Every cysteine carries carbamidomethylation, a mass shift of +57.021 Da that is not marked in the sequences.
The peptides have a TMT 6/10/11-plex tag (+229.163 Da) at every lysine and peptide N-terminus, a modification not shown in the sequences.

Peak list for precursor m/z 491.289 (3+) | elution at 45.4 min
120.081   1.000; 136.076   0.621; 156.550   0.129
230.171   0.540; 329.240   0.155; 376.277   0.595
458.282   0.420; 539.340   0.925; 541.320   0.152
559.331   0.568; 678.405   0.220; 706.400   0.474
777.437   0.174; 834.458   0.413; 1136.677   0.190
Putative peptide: VETFAGVYK, confident
Explained intensity: 95%; Backbone bonds with an ion: 8 of 8; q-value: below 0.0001; From protein: Small ribosomal subunit protein eS7 (rps7, P62084); Location: 170-178; Species: Danio rerio; Observed mass: 1470.845 Da; Residues whose order the peaks leave open: none
Explained peaks:
120.081   1.000 imm F; 136.076   0.621 imm Y; 156.550   0.129 none
230.171   0.540 whole tag; 329.240   0.155 b1; 376.277   0.595 y1
458.282   0.420 b2; 539.340   0.925 y2; 541.320   0.152 b3-H2O
559.331   0.568 b3; 678.405   0.220 y4-NH3; 706.400   0.474 b4
777.437   0.174 b5; 834.458   0.413 b6; 1136.677   0.190 none

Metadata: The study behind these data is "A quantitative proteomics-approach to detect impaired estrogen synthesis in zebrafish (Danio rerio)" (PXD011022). Organism of origin: Danio rerio. The sample: material: testis; time: 21 days exposure. The protease used was trypsin. Spectra were acquired on Q Exactive.